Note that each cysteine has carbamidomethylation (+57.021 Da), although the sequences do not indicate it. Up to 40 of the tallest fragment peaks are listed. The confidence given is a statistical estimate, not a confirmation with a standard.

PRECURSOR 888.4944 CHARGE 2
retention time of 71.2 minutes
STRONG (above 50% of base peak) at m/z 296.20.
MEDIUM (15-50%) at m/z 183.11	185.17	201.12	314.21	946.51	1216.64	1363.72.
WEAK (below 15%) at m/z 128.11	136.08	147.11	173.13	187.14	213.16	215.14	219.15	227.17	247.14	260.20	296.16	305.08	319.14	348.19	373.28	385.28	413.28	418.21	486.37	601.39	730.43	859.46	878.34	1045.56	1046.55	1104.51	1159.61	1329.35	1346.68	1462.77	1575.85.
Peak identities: b3-H2O = 296.20, y12 = 1363.72, y8 = 946.51, y11 = 1216.64, b2-H2O = 183.11, b3 = 314.21, b2 = 201.12, internal LV-CO = 185.17, b4 = 413.28, y13 = 1462.77, a4 = 385.28, y3 = 373.28, internal TL = 215.14, a2 = 173.13, y4 = 486.37, y10 = 1159.61, internal FGN = 319.14, y9 = 1045.56, y2 = 260.20, y1 = 147.11, internal VF = 247.14, y6 = 730.43, internal VFGN = 418.21, y14 = 1575.85, internal TL-CO = 187.14, y5 = 601.39, internal VF-CO = 219.15, internal LV = 213.16, y12-NH3 = 1346.68, internal IL = 227.17, b10 = 1046.55
Hits:
#1 VTLVFGNVSEEDILLK - 99%
Modified residues: none | Monoisotopic mass: 1774.9717 Da | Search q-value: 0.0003 | Source protein: NADH-cytochrome b5 reductase (SMACR_02843, A0A8S8ZPZ1) | Protein positions: 233-248

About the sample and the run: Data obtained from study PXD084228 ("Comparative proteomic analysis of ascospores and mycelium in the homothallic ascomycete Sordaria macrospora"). Biological source: Sordaria macrospora. The sample: genotype: wild type; medium: SWG medium. The peptides come from proteins digested with trypsin. Which instrument and fragmentation? Q Exactive HF and HCD.